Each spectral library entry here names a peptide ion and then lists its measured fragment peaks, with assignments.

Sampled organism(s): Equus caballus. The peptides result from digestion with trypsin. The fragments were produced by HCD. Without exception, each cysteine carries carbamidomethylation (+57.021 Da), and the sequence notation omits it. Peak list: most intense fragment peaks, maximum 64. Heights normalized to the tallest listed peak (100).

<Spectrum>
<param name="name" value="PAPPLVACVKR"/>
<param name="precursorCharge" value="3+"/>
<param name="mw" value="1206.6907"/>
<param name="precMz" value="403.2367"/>
<moz>210.025 141.102 732.427 226.866 226.834 633.348 185.081 183.149 347.208 211.144 157.014 169.098 520.307 129.018 175.120 471.784 845.505 562.315 308.196 942.564 143.118 733.417 634.359 943.539 178.053 309.919 129.103 423.759 139.002 131.130 744.583 303.215 700.672 195.112 199.139 232.110 174.989 319.628</moz>
<intensity>100 45 37 34 32 29 25 23 19 17 17 17 17 16 16 15 14 14 14 12 11 11 11 11 10 7 7 7 7 7 7 7 7 6 6 6 6 6</intensity>
<ann>"" "a2" "y6" "" "" "y5" "" "" "y9^3+" "" "" "b2" "y9^2+" "" "y1" "y8^2+" "y7" "y4" "internal-PPL" "y8" "" "" "" "" "" "" "" "" "" "" "" "y2" "" "" "" "" "" ""</ann>
</Spectrum>
Reliability: 99%

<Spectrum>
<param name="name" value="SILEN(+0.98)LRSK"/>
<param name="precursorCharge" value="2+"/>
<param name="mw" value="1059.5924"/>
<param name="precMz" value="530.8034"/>
<moz>173.128 136.076 503.330 860.487 201.123 129.102 226.851 618.358 120.081 747.402 546.297 175.119 207.113 159.091 260.138 130.086 155.081 215.139 199.181 375.235 147.113 619.346 132.081 210.026 645.371 859.499 746.404 243.134 774.482 314.210 172.108 129.066 154.098 182.093 617.376 582.326 213.086 235.109 842.468 827.396 729.391 130.065 112.087 825.415 227.176 185.092 489.277 171.112 128.108 187.088 158.092 490.268 808.439 430.749 127.086 745.385 390.245 186.123 183.149 601.330 288.133 115.086 333.191 133.043</moz>
<intensity>100 45 36 34 32 29 23 22 21 21 19 18 15 12 9 9 9 8 8 7 7 6 6 6 6 6 6 6 6 6 5 5 5 5 5 4 4 4 4 4 4 4 4 4 4 4 4 4 4 4 3 3 3 3 3 3 3 3 3 3 3 3 3 3</intensity>
<ann>"a2" "" "y4" "y7" "b2" "y1-H2O" "" "y5" "" "y6" "" "" "" "" "" "y1-NH3" "" "internal-LE-CO" "internal-IL-CO" "" "y1" "" "" "" "" "" "" "internal-LE" "" "b3" "" "" "" "" "" "" "" "" "y7-H2O" "" "y6-H2O" "" "immonium R-NH3" "" "internal-IL" "" "" "" "" "" "" "" "" "y7^2+" "" "" "y3" "" "" "y5-NH3" "" "" "" ""</ann>
</Spectrum>
Reliability: 99%